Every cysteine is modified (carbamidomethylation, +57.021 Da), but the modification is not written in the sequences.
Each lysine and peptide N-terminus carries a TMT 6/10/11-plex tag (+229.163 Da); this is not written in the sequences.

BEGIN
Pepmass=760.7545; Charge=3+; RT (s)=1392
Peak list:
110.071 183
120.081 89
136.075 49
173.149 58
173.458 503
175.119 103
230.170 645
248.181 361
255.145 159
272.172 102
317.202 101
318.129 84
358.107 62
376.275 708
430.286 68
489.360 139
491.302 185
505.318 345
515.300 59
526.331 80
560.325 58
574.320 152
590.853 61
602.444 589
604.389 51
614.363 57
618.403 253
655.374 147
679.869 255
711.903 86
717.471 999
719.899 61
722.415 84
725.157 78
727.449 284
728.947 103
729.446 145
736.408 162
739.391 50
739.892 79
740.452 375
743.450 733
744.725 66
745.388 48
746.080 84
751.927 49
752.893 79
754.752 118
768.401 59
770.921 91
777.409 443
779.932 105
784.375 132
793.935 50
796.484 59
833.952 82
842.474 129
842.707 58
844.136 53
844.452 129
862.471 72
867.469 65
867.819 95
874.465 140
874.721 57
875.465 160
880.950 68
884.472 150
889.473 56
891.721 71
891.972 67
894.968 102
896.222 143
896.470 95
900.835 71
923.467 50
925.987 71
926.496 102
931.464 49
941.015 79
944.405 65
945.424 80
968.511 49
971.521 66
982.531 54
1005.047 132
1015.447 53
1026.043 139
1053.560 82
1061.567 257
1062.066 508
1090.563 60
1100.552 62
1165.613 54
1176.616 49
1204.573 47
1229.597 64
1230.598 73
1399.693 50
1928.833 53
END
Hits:
1. SITYKEEEDLTLQPR | firm, 99%
Formula: C95[13C]8H168N22[15N]2O33
Calculated monoisotopic mass: 2279.2415 Da
Precursor mass error: +0.1 ppm
Matched intensity: 27%
Bond coverage: 14 of 14
Observed mass: 2279.242 Da
Order not shown by the fragments: none
Explained peaks:
ion	m/z
imm. Y	136.075
y1	175.119
tag ion	230.170
y2-NH3	255.145
y2	272.172
b1	317.202
b2	430.286
b5 2+	526.331
b6 2+	590.853
y5	614.363
b7 2+	655.374
b8 2+	719.899
y6	727.449
internal-KEEE	745.388
prec-H2O 3+	754.752
b9-H2O 2+	768.401
b9 2+	777.409
y11 2+	793.935
b10 2+	833.952
y7	842.474
y12 2+	875.465
b11 2+	884.472
y13 2+	925.987
y13 2+ isotope	926.496
b12 2+	941.015
y8	971.521
y14 2+	982.531
b13 2+	1005.047
y9	1100.552
y10	1229.597
y10 isotope	1230.598

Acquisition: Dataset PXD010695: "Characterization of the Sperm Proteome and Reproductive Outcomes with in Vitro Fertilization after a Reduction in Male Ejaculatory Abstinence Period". The specimen is from Homo sapiens. Experimental condition: material: sperm from semen; clinical group: normal. The digestion used trypsin. Instrument and fragmentation method: Orbitrap Fusion, HCD.